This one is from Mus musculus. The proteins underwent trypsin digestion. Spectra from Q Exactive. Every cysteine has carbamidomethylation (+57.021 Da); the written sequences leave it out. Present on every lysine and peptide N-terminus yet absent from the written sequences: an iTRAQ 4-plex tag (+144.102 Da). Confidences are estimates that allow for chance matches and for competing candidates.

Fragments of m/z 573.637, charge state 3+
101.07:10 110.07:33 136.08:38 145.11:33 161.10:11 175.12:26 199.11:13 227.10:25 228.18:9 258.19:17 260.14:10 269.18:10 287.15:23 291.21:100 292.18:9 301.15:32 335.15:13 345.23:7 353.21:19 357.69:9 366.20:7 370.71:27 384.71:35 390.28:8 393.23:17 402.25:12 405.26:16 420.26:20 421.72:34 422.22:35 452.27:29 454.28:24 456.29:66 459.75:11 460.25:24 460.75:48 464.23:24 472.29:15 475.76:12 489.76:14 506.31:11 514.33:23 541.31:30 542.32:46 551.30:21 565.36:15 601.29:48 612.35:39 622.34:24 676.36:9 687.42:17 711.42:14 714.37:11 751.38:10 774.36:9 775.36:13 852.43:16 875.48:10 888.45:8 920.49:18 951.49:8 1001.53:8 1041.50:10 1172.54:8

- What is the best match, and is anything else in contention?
  FLHPEVTEAMEK, 99%

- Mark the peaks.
  y1 291.21, y2 420.26, y3 551.30, y4 622.34, y5 751.38, y6 852.43, y7 951.49, y11 2+ 714.37, b1 292.18, b2 405.26, b3 542.32, b5 2+ 384.71, y2-H2O 402.25, b7-H2O 2+ 475.76, a3 514.33, imm. H 110.07, tag ion 145.11

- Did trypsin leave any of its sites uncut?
  The peptide contains none.